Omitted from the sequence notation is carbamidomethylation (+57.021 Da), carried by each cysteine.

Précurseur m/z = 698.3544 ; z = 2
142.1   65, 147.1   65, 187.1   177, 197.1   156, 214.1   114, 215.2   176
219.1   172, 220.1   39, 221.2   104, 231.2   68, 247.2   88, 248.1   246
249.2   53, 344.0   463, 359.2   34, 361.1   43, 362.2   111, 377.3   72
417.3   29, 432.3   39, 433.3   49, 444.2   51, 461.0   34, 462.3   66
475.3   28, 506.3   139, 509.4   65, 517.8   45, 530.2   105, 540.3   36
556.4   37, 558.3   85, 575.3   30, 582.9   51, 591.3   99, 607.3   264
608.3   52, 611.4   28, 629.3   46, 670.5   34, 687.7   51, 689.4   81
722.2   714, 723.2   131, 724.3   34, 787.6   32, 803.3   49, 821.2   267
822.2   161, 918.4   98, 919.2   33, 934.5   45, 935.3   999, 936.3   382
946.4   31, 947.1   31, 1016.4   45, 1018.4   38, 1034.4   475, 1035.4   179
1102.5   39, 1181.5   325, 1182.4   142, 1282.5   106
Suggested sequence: LTFVNVDTEETK (prob. 0.99)
Modifications: none | Formula: C61H98N14O23 | Theoretical neutral mass: 1394.6929 Da | Explained intensity: 74% | Bonds covered: 10 of 11 | Protein: Copper amine oxidase domain protein (HMPREF0389_01225, D6GSY8) | Residues: 530-541 | Organism: Filifactor alocis | Order not fixed by the main ion series: none
Annotation: 147.1 -> y1, 187.1 -> a2, 197.1 -> b2-H2O, 215.2 -> b2, 248.1 -> y2, 359.2 -> y3-H2O, 362.2 -> b3, 433.3 -> a4, 444.2 -> b4-NH3, 461.0 -> b4, 506.3 -> y4, 517.8 -> y9 2+, 558.3 -> b5-NH3, 575.3 -> b5, 591.3 -> y10 2+, 607.3 -> y5, 608.3 -> y5 isotope, 689.4 -> precursor-H2O 2+, 722.2 -> y6, 723.2 -> y6 isotope, 803.3 -> y7-H2O, 821.2 -> y7, 822.2 -> y7 isotope, 918.4 -> y8-NH3, 919.2 -> y8-NH3 isotope, 935.3 -> y8, 936.3 -> y8 isotope, 1016.4 -> y9-H2O, 1034.4 -> y9, 1035.4 -> y9 isotope, 1181.5 -> y10, 1182.4 -> y10 isotope, 1282.5 -> y11

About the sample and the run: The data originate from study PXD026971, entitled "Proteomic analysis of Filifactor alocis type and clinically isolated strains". Sample: Filifactor alocis. The sample: material: cells; medium: fastidious anaerobe agar; time: 3 days; extract: tryptic digest (PreOmics iST). The proteins underwent trypsin digestion. Fragmentation by HCD; spectra measured on Orbitrap Fusion. Expect fragment mass errors of up to 0.5 m/z.